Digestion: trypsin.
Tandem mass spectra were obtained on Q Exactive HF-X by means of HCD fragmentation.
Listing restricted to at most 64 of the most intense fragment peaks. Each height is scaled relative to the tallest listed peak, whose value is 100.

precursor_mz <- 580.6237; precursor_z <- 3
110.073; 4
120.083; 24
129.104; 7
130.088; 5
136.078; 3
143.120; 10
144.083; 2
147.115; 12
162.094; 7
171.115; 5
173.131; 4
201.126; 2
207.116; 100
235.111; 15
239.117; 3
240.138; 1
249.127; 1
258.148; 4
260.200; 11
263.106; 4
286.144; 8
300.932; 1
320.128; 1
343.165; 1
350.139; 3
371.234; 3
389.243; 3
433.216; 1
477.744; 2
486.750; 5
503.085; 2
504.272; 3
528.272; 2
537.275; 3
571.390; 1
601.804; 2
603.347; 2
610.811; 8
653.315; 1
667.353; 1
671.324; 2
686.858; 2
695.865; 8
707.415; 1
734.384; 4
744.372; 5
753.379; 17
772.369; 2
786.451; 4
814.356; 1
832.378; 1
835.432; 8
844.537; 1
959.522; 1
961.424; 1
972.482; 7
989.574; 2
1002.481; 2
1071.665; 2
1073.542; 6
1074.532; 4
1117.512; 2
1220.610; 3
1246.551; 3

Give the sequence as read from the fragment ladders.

From precursor m/z 580.6237 and charge 3+, the neutral mass comes to 1738.849 Da.

y series, C-terminal end first, starting from the mass of water plus a proton (19.018):
y1 147.115: +128.097 = K
y2 260.200: +113.085 = L/I
y3 389.243: +129.043 = E
y4 504.272: +115.029 = D
y5 603.347: +99.075 = V
y6 734.384: +131.037 = M
y7 835.432: +101.048 = T
y9 1073.542: +238.110 = a mass that would fit H + T
y10 1220.610: +147.068 = F
Beyond the last y ion, up to the whole peptide (MH+): 519.25 = a gap (residues unknown)

The b-ion series, read from the N-terminus, with a start of 1.007 (one proton):
b2 235.111: +234.104 = a mass that would fit A + Y, or F + S, or H + P
b3 350.139: +115.028 = D

Joining the ladders at b 350.139 and y 1220.610: 170.11 = a mass that would fit A + V, or G + L/I

From these steps alone: [234.104 Da]D[170.11 Da]F[238.110 Da]TMVDELK. L = Leu or Ile.

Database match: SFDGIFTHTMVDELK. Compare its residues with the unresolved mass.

234.104 Da is SF, whose residues add up to 234.100.
170.11 Da is GI, whose residues add up to 170.106.
238.110 Da is TH, whose residues add up to 238.107.
The whole peptide comes to 1738.824 Da, against 1738.849 measured.

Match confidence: high, 99%
What each peak is:
  207.12 a(2)
  120.08 F immonium
  753.38 y(13)(2+)
  235.11 b(2)
  147.12 y(1)
  260.20 y(2)
  143.12 internal GI-CO
  610.81 y(10)(2+)
  286.14 internal DGI
  695.87 y(12)(2+)
  835.43 y(7)
  129.10 y(1)-H2O
  1073.54 y(9)
  130.09 y(1)-NH3
  486.75 y(8)(2+)
  744.37 y(13)-H2O(2+)
  171.12 internal GI
  734.38 y(6)
  110.07 H immonium
  263.11 internal FD
  1220.61 y(10)
  389.24 y(3)
  537.28 y(9)(2+)
  504.27 y(4)
  371.23 y(3)-H2O
  350.14 b(3)
  239.12 internal TH
  603.35 y(5)
  477.74 y(8)-H2O(2+)
  601.80 y(10)-H2O(2+)
  528.27 y(9)-H2O(2+)
  686.86 y(12)-H2O(2+)
  433.22 internal FDGI
  667.35 y(11)(2+)
  249.13 internal FT
  320.13 internal FDG